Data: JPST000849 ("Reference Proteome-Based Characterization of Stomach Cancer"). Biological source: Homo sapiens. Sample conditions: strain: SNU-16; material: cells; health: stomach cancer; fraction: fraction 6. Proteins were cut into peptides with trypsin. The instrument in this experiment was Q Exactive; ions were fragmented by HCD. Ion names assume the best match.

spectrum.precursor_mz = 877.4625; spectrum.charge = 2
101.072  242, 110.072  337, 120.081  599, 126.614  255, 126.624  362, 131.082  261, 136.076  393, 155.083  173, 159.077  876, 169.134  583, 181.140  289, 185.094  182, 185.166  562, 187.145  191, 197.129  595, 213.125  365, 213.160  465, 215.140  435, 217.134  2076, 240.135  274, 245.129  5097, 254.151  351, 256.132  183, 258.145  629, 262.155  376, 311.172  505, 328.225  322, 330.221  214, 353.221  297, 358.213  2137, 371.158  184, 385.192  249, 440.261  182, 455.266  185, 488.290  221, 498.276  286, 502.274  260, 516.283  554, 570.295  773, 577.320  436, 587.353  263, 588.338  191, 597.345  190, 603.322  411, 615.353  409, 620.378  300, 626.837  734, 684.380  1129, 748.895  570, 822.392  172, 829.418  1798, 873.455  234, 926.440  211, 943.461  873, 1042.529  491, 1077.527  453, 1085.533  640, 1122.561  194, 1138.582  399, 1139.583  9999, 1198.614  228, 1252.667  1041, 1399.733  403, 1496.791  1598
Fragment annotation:
m/z 1139.583: y10
m/z 245.129: int. PF
m/z 358.213: int. PFL
m/z 217.134: int. PF-CO
m/z 829.418: y7
m/z 1496.791: y13
m/z 1252.667: y11
m/z 159.077: b2
m/z 943.461: y8
m/z 570.295: y10 2+
m/z 626.837: y11 2+
m/z 258.145: b3
m/z 120.081: immonium F
m/z 197.129: int. VP
m/z 169.134: int. VP-CO
m/z 748.895: y13 2+
m/z 311.172: int. PVN
m/z 1042.529: y9
m/z 603.322: y5
m/z 615.353: b6
m/z 1399.733: y12
m/z 136.076: immonium Y
m/z 181.140: y1
m/z 240.135: b3-H2O
m/z 587.353: a6
m/z 131.082: a2
m/z 926.440: y8-NH3
m/z 1122.561: y10-NH3
m/z 597.345: b6-H2O
m/z 455.266: int. PFLP
m/z 440.261: y4
Shortlist:
* SAVPFLPVNPEYSATR[+6.0201], high
Monoisotopic mass: 1752.9142 Da
Precursor error: -2.1 ppm
Backbone bonds with an ion: 11 of 15
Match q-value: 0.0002
Protein match: ARF GTPase-activating protein GIT1 (GIT1, Q9Y2X7)
Order not shown by the fragments: S1-A2, P10-E11, S13-T15